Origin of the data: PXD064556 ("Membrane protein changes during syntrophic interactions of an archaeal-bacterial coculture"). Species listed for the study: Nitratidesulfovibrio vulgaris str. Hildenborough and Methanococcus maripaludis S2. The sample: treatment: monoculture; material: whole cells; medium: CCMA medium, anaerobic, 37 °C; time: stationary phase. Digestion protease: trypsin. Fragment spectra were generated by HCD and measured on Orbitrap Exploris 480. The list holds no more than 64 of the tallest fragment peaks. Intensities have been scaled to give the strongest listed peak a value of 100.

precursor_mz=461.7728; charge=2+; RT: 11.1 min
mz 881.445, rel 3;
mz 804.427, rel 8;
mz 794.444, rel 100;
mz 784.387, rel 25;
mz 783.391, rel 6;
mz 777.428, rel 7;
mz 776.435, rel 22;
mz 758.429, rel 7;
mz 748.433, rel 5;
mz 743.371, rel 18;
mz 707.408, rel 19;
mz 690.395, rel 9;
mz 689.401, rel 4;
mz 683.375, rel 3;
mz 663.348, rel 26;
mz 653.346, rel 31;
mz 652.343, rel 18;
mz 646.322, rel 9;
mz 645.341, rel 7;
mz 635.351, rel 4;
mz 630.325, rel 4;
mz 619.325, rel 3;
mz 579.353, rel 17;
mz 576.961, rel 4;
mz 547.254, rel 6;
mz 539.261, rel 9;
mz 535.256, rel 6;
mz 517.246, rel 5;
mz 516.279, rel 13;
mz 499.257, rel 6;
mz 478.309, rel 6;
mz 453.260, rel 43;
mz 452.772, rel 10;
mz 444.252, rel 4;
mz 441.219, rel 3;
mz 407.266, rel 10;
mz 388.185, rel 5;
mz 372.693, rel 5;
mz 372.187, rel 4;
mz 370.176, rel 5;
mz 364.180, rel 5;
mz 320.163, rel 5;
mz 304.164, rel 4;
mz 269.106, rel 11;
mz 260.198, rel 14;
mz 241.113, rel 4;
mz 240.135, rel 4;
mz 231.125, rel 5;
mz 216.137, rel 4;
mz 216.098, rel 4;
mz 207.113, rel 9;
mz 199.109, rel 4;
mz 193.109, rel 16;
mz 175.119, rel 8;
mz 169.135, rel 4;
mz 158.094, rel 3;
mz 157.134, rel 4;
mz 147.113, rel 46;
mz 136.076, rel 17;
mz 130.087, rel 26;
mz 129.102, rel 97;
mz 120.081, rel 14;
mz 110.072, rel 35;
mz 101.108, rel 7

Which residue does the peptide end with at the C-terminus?
K, lysine.

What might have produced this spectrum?
- KSQTAFLK, secure

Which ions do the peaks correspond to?
101.108,a(1)
120.081,imm F
129.102,y(1)-H2O
130.087,y(1)-NH3
147.113,y(1)
199.109,b(2)-NH3
216.098,internal SQ
216.137,b(2)
260.198,y(2)
320.163,internal TAF
388.185,internal SQTA
407.266,y(3)
452.772,parent-H2O^2
453.260,parent-NH3^2
478.309,y(4)
499.257,b(5)-NH3
516.279,b(5)
579.353,y(5)
635.351,a(6)
645.341,b(6)-H2O
646.322,b(6)-NH3
663.348,b(6)
689.401,y(6)-H2O
707.408,y(6)
748.433,a(7)
758.429,b(7)-H2O
776.435,b(7)
794.444,y(7)

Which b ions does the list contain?
b2, b5, b6 and b7.